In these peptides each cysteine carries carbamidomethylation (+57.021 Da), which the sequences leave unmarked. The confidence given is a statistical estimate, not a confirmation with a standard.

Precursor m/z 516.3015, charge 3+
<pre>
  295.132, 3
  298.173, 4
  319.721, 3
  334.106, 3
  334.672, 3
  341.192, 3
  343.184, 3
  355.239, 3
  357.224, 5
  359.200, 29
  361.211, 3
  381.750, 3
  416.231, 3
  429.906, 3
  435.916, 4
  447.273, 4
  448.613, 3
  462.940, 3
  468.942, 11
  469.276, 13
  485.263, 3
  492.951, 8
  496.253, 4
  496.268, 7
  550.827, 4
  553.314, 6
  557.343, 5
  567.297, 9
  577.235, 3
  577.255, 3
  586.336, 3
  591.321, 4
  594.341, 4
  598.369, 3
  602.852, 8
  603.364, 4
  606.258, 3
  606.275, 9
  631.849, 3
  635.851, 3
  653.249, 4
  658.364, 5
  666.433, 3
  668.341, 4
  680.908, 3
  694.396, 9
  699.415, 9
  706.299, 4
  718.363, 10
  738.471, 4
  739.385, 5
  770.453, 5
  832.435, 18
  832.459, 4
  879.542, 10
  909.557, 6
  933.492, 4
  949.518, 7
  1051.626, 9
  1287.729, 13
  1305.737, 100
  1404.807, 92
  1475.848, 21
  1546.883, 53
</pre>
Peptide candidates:
1. AAVTVRPLATAHPSR: 0.99
PTMs: none | Error: +5.6 ppm | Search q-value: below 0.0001 | Protein: LysR-family transcriptional regulator (CCNA_03811, A0A0H3CCL0) | Protein positions: 259-273 | Observed mass: 1545.883 Da
Interpreted peaks:
1305.74: y12
1404.81: y13
1546.88: p
359.20: y3
1475.85: y14
469.28: y13 3+ isotope
1287.73: y12-H2O
468.94: y13 3+
879.54: b9
1051.63: b11
694.40: y13-NH3 2+
567.30: y5
602.85: y11 2+
949.52: y9
496.27: y4
553.31: y10 2+
357.22: internal-TVR
739.39: y7
591.32: internal-PLATAH
594.34: y11-NH3 2+
435.92: y12 3+
668.34: y6
598.37: b6
341.19: y3-H2O
334.67: y6 2+
586.34: b12-NH3 2+
Further peaks fit a co-eluting peptide: M[+15.9949]DAAAATLPR [z=2] - b3 334.11, y5 557.34, y7 699.42, y8 770.45

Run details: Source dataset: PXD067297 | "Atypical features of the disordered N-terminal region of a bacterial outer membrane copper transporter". The sample originates from Caulobacter vibrioides NA1000. Sample details: strain: NA1000; medium: PYE. Protein digestion was performed with trypsin. Mass spectrometer: timsTOF Pro.